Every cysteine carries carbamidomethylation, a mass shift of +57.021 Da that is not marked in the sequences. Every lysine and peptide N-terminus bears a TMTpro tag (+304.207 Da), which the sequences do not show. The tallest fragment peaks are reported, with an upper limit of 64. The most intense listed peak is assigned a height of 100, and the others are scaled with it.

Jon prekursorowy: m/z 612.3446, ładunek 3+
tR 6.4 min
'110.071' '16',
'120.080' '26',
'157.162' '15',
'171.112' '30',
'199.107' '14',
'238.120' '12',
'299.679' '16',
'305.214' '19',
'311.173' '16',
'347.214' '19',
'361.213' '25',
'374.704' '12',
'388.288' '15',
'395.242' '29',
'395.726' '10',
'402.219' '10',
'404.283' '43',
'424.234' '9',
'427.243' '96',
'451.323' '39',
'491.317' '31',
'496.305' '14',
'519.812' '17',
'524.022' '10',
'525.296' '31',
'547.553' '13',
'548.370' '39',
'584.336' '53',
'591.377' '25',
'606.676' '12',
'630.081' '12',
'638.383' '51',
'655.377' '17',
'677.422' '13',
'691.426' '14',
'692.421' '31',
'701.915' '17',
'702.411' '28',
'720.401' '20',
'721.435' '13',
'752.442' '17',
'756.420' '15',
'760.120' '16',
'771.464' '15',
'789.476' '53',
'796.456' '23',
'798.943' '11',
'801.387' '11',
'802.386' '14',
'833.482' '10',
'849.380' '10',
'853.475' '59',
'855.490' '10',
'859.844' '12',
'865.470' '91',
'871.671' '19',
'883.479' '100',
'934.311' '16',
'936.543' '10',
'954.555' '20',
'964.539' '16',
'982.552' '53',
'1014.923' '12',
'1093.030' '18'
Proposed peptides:
1. VSFTGSVPTGM(ox)K (0.99)
Modifications: oxidation on M11; Backbone bonds with an ion: 10 of 11; Species: Homo sapiens; Measured neutral mass: 1834.012 Da
Ion assignments:
'110.071' '16' = unknown,
'120.080' '26' = imm(F),
'157.162' '15' = unknown,
'171.112' '30' = internal PT-28,
'199.107' '14' = internal PT,
'238.120' '12' = unknown,
'299.679' '16' = y2^2,
'305.214' '19' = whole tag,
'311.173' '16' = unknown,
'347.214' '19' = unknown,
'361.213' '25' = unknown,
'374.704' '12' = unknown,
'388.288' '15' = unknown,
'395.242' '29' = y5-64^2,
'395.726' '10' = unknown,
'402.219' '10' = unknown,
'404.283' '43' = b1,
'424.234' '9' = unknown,
'427.243' '96' = y5^2,
'451.323' '39' = y1,
'491.317' '31' = b2,
'496.305' '14' = unknown,
'519.812' '17' = unknown,
'524.022' '10' = unknown,
'525.296' '31' = unknown,
'547.553' '13' = unknown,
'548.370' '39' = unknown,
'584.336' '53' = unknown,
'591.377' '25' = y3-64,
'606.676' '12' = p-17^3,
'630.081' '12' = unknown,
'638.383' '51' = b3,
'655.377' '17' = y3,
'677.422' '13' = unknown,
'691.426' '14' = unknown,
'692.421' '31' = y4-64,
'701.915' '17' = unknown,
'702.411' '28' = unknown,
'720.401' '20' = unknown,
'721.435' '13' = unknown,
'752.442' '17' = unknown,
'756.420' '15' = y4,
'760.120' '16' = unknown,
'771.464' '15' = unknown,
'789.476' '53' = y5-64,
'796.456' '23' = b5,
'798.943' '11' = unknown,
'801.387' '11' = unknown,
'802.386' '14' = unknown,
'833.482' '10' = unknown,
'849.380' '10' = unknown,
'853.475' '59' = y5,
'855.490' '10' = a6,
'859.844' '12' = unknown,
'865.470' '91' = b6-18,
'871.671' '19' = unknown,
'883.479' '100' = b6,
'934.311' '16' = unknown,
'936.543' '10' = unknown,
'954.555' '20' = a7,
'964.539' '16' = b7-18,
'982.552' '53' = b7,
'1014.923' '12' = unknown,
'1093.030' '18' = unknown

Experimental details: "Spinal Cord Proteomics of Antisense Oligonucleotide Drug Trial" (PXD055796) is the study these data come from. Sample: Homo sapiens. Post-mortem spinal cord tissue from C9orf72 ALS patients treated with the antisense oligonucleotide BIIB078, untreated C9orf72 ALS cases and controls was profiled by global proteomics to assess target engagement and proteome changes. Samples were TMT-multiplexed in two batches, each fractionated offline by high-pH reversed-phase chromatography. Recorded for this sample: run type: fraction series; material: spinal cord tissue; extract: high-pH reversed-phase peptide fraction; fraction: 25. Protease for the digest: trypsin. How were the spectra acquired? On Orbitrap Astral, using HCD.